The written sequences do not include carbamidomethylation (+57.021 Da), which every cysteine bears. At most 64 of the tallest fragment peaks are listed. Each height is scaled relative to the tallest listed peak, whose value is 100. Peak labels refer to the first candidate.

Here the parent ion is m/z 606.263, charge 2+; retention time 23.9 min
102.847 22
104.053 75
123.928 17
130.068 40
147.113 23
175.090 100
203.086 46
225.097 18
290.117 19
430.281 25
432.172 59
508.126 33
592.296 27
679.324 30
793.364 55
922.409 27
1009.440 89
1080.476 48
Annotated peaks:
175.090,a(2)+
1009.440,y(9)+
104.053,imm M
432.172,internal SSQE
793.364,y(7)+
1080.476,y(10)+
203.086,b(2)+
679.324,y(6)+
592.296,y(5)+
922.409,y(8)+
147.113,y(1)+
290.117,b(3)+
Peptide candidates:
1. MASENSSQETK (99%)
Modified residues: none; Matched intensity: 79%; Backbone bonds with an ion: 7 of 10; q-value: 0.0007

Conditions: Protease used: trypsin. Acquired on Q Exactive with HCD.